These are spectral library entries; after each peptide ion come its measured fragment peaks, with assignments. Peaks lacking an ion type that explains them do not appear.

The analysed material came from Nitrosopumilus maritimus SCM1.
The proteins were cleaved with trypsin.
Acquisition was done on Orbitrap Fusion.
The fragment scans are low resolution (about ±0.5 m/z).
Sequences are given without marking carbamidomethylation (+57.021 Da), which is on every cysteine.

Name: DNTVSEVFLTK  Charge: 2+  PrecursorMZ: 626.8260
120.14 14 imm(F)
129.12 18 y(1)-H2O
147.10 19 y(1)
230.12 44 b(2)
248.18 14 y(2)
313.14 36 b(3)-H2O
331.17 28 b(3)
361.27 14 y(3)
412.21 13 b(4)-H2O
508.41 18 y(4)
607.42 13 y(5)
823.49 100 y(7)
824.50 44 y(7) 13C
922.55 32 y(8)
923.53 13 y(8) 13C
1023.63 29 y(9)
Confidence: 99%